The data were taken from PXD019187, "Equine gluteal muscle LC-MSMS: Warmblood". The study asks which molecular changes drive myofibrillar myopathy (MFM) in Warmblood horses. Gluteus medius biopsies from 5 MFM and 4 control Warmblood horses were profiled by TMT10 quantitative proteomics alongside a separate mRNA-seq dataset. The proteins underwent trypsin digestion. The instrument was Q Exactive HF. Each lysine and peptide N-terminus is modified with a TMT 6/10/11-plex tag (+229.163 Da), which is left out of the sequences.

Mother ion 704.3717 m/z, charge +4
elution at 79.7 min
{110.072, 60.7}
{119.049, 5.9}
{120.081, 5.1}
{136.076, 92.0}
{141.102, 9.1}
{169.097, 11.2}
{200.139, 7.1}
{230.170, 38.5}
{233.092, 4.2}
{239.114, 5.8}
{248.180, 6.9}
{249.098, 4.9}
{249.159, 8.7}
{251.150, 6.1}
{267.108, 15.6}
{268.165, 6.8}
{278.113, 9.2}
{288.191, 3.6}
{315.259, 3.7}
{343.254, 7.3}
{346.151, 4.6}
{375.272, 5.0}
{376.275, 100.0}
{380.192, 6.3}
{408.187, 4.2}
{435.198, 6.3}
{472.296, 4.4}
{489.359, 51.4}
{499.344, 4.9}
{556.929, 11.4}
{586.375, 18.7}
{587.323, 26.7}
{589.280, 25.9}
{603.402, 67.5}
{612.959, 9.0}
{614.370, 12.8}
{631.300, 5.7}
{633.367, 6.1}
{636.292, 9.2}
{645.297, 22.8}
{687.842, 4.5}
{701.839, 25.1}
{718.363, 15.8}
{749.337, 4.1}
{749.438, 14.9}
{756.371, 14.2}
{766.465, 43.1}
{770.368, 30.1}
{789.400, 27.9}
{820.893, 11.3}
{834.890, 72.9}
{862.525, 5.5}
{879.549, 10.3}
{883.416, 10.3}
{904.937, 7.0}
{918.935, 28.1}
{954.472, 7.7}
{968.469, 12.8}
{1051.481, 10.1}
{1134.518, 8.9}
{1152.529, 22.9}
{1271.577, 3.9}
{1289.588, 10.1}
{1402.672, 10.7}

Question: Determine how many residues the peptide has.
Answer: The peptide has 20 residues.

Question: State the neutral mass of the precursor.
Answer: In daltons, 2813.458, from (m/z − 1.00728) × 4.

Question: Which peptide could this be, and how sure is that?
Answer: IEDMAMMTHLHEPAVLYNLK
Posterior probability: 99%

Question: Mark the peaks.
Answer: 376.275 y1, 489.359 y2, 603.402 y3, 766.465 y4, 879.549 y5, 343.254 b1, 472.296 b2, 587.323 b3, 718.363 b4, 789.400 b5, 1051.481 b7, 1152.529 b8, 1289.588 b9, 645.297 b9^2, 1402.672 b10, 701.839 b10^2, 770.368 b11^2, 834.890 b12^2, 556.929 b12^3, 883.416 b13^2, 589.280 b13^3, 918.935 b14^2, 612.959 b14^3, 968.469 b15^2, 586.375 y3-NH3, 749.438 y4-NH3, 862.525 y5-NH3, 1134.518 b8-H2O, 1271.577 b9-H2O, 636.292 b9-H2O^2, 315.259 a1, 141.102 internal PA-CO, 169.097 internal PA, 239.114 internal TH, 249.098 internal HE-H2O, 251.150 internal HL, 267.108 internal HE, 268.165 internal PAV, 278.113 internal YN, 380.192 internal LHE, 435.198 internal HEPA, 110.072 imm H, 136.076 imm Y, 230.170 intact tag

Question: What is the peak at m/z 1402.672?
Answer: The ion b10 accounts for m/z 1402.672: the first 10 residues (IEDMAMMTHL), charge 1+.

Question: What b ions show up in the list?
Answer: b1, b2, b3, b4, b5, b7, b8, b9, b10, b11, b12, b13, b14 and b15.